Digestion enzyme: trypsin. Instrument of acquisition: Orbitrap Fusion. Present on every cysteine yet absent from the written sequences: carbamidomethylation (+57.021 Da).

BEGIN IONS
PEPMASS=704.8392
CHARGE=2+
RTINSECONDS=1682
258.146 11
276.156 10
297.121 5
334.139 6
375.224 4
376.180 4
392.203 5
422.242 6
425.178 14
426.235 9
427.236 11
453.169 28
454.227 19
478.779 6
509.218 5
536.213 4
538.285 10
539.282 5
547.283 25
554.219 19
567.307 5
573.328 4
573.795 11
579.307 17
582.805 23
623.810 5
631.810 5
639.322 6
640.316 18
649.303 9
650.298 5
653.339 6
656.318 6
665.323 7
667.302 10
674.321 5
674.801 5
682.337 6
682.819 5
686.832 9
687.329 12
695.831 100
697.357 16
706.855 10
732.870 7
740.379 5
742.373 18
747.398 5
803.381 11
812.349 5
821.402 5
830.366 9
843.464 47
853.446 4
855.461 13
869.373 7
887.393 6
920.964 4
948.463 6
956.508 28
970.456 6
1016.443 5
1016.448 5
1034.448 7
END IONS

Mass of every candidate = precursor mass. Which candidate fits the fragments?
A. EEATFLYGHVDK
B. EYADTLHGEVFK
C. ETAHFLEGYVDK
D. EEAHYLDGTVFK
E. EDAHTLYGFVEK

Final answer: E, EDAHTLYGFVEK.

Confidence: 99%
Matched peaks: 276.156 = y2, 375.224 = y3, 579.307 = y5, 742.373 = y6, 855.461 = y7, 956.508 = y8, 547.283 = y9++, 582.805 = y10++, 640.316 = y11++, 453.169 = b4, 554.219 = b5, 667.302 = b6, 830.366 = b7, 887.393 = b8, 1034.448 = b9, 258.146 = y2-H2O, 538.285 = y9-H2O++, 573.795 = y10-H2O++, 631.810 = y11-NH3++, 536.213 = b5-H2O, 649.303 = b6-H2O, 812.349 = b7-H2O, 869.373 = b8-H2O, 1016.448 = b9-H2O, 425.178 = a4, 695.831 = prec-H2O++